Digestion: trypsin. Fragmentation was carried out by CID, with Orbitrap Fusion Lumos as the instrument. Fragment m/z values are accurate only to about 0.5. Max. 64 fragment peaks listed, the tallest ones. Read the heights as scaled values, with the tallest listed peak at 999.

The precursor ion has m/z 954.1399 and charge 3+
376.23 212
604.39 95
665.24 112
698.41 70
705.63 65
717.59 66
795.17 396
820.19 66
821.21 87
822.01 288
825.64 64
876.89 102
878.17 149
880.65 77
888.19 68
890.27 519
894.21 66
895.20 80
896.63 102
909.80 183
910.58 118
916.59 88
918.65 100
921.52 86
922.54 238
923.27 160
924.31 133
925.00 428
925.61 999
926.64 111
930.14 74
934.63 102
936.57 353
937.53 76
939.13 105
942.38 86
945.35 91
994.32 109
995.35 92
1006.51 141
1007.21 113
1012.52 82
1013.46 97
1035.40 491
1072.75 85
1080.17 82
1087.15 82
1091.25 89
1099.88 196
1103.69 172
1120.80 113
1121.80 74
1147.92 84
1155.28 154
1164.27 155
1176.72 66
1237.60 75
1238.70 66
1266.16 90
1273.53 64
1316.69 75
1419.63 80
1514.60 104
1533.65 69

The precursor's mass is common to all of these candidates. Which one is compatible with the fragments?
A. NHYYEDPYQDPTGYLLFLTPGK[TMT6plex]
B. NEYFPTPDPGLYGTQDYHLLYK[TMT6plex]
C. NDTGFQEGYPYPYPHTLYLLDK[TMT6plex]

The peptide is NDTGFQEGYPYPYPHTLYLLDK[TMT6plex] (C). b and y ions matched to peaks: 4 for A, 3 for B and 15 for C.

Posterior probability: 99%
Annotated peaks:
  376.23 y1
  604.39 y3
  717.59 y4
  795.17 y11^2
  876.89 y12^2
  878.17 y20^3
  880.65 y5
  925.00 y13^2
  934.63 b16^2
  994.32 b9-H2O
  1006.51 y14^2
  1012.52 b9
  1035.40 y15^2
  1072.75 b18^2
  1099.88 y16^2
  1176.72 b20-H2O^2
  1237.60 y18^2
  1514.60 b13-H2O